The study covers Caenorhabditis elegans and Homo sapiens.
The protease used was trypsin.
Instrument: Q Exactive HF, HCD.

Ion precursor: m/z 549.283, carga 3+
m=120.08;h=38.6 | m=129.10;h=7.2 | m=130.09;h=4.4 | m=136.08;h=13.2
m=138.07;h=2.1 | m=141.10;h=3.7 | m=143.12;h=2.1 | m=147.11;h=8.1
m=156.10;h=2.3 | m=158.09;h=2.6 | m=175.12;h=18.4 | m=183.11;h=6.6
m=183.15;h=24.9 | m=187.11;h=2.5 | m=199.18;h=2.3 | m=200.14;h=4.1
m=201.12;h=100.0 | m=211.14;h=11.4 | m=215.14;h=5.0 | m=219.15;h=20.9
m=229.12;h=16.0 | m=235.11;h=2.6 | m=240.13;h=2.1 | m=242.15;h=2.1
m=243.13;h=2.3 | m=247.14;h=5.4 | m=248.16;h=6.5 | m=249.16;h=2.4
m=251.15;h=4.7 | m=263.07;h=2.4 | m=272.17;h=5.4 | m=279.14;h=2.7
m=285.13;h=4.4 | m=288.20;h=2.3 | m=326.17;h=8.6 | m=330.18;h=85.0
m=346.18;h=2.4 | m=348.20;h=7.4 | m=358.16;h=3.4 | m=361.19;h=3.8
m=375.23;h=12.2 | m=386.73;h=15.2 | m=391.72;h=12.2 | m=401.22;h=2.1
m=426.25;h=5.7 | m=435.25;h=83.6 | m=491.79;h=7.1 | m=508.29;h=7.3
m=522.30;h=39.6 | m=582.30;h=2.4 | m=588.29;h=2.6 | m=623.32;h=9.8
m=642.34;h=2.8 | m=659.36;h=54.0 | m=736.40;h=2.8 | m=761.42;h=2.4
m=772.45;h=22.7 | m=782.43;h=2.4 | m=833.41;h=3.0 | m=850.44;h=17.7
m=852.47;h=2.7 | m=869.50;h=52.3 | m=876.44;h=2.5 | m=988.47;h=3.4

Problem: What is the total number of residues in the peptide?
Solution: Its length is 14 residues.

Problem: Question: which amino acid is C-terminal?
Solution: Lysine, written K.

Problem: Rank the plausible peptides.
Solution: DIIEDAIDERLDTK
Confidence: 0.99

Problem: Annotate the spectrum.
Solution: 129.10 (y1-H2O); 130.09 (y1-NH3); 147.11 (y1); 201.12 (a2); 229.12 (b2); 248.16 (y2); 588.29 (y10++); 761.42 (y6); 876.44 (y7)

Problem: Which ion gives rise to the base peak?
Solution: The signal at m/z 201.12 is annotated a2: the first 2 residues (DI), charge 1+, minus CO.

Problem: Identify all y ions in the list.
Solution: y1, y2, y6, y7 and y10.

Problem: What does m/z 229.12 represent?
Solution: Peak at m/z 229.12, assigned b2: the first 2 residues (DI), charge 1+.

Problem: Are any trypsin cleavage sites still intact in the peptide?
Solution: The count is 1, after R10.